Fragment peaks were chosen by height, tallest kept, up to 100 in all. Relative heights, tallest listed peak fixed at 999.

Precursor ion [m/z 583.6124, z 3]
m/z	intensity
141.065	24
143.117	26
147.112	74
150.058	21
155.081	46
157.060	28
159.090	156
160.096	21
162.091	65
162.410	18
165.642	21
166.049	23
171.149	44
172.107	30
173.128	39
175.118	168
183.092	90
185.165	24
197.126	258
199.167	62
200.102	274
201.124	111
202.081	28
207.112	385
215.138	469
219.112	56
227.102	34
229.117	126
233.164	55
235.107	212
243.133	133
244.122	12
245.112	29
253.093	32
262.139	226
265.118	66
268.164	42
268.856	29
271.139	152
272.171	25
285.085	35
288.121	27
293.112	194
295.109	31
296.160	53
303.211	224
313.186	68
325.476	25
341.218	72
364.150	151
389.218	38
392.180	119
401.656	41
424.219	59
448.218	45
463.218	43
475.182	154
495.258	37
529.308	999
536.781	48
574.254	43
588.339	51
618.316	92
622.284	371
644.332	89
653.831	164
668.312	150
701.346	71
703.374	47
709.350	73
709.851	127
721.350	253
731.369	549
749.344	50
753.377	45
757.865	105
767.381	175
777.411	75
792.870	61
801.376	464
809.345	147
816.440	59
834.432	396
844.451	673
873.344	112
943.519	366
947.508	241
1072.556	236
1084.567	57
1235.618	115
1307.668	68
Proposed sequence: FSNNSDHLLVSSWDK - very strong
Elemental formula: C77H113N21O26 | Calculated mass: 1747.8166 Da | Cleavages seen: 10 of 14 | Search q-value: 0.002 | Precursor neutral mass: 1747.815 Da | Order not shown by the fragments: N3-D6
Ion assignments:
y1	147.112
y2	262.139
y3	448.218
y5	622.284
y6	721.350
y7	834.432
y8	947.508
y9	1084.567
y13^2	757.865
y14^2	801.376
b2	235.107
b7^2	401.656
y2-17	245.112
y13-17^2	749.344
a2	207.112
Imm-W	159.090
Imm-W M+1	160.096
Apparently also in the isolation window: ELAQAYEVLSDPEKR/3 at m/z 583.30, with y1 175.118, b2 243.133, y2 303.211, y4 529.308, y5 644.332, y6 731.369, y7 844.451, y8 943.519, y9 1072.556, y10 1235.618

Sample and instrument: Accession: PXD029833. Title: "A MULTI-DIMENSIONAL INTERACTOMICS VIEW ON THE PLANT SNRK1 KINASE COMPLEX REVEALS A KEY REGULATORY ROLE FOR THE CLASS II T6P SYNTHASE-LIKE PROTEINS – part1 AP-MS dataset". Material from Arabidopsis thaliana was analysed. The proteins were cleaved with trypsin.